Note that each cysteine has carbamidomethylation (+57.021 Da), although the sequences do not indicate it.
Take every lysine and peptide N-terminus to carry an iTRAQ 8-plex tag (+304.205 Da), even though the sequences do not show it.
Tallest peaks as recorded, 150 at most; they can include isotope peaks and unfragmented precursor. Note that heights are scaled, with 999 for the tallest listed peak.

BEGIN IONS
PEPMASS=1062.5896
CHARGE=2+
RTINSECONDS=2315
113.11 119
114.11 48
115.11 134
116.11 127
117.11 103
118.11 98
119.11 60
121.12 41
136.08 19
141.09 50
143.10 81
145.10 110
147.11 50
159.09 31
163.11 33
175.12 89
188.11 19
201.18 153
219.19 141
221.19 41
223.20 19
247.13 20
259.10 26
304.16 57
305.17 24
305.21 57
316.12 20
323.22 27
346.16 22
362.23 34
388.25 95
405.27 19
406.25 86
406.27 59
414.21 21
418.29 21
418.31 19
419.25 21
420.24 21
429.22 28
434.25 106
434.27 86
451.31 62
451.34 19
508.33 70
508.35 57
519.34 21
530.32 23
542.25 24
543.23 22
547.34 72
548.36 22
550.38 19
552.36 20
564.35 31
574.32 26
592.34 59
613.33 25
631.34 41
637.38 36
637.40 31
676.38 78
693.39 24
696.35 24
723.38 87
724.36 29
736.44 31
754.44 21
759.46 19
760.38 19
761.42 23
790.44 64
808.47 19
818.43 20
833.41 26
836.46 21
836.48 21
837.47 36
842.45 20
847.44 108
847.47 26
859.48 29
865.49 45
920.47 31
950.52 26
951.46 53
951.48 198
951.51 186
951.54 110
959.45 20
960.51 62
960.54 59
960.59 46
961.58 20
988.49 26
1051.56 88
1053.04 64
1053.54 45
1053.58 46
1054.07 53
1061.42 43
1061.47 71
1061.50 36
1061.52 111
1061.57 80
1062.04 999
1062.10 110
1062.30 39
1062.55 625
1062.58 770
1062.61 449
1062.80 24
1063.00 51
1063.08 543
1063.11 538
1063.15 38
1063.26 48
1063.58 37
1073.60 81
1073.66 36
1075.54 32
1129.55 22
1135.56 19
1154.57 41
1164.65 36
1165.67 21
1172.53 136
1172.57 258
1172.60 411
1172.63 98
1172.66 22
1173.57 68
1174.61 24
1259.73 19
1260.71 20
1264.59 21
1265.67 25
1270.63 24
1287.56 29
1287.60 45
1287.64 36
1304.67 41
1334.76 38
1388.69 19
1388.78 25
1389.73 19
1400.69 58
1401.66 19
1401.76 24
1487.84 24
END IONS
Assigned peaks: reporter ion 113.11 | reporter ion 114.11 | reporter ion 115.11 | reporter ion 116.11 | reporter ion 117.11 | reporter ion 118.11 | reporter ion 119.11 | reporter ion 121.12 | whole tag 305.21 | a1 406.27 | b1 434.25 | y1 451.31 | y2 508.33 | a2 519.34 | b2 547.34 | y7-NH3++ 574.32 | y3 637.38 | b3 676.38 | y4 736.44 | b4 790.44 | y12-NH3++ 837.47 | b5 847.44 | y5-H2O 847.47 | y5 865.49 | b6 960.54 | y6 1051.56 | precursor-H2O++ 1053.58 | precursor++ 1062.58 | b7 1073.60 | y7 1164.65 | y8-H2O 1259.73 | y8-NH3 1260.71 | y9 1334.76
Likeliest peptide: EIENGILWEVEGK (prob. 0.99)
PTMs: only the fixed ones; Molecular formula: C82[13C]14H154N22[15N]2O29; Error: -3.6 ppm; Bonds covered: 12 of 12; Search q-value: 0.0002; Order not fixed by the main ion series: none
Probably co-isolated: TWMLDPSEVEVVEER [z=2] - y1 175.12 | b2 592.34 | y5 631.34 | b3 723.38 | y6 760.38 | b4 836.46 | b5 951.48 | y8 988.49 | y10 1172.57 | y11 1287.60 | y12 1400.69

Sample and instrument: In terms of species, the sample is from Arachis hypogaea. Proteomic identification and quantitation of peanut shells under different treatment conditions. Samples were iTRAQ-labelled, pooled into two multiplexed sets, and each set was separated into high-pH reversed-phase fractions analysed by LC-MS/MS. Sample details: run type: fraction series; material: shell; extract: high-pH reversed-phase peptide fraction; itraq channels: mixed treatment conditions. Protease: trypsin. Spectra from TripleTOF 5600.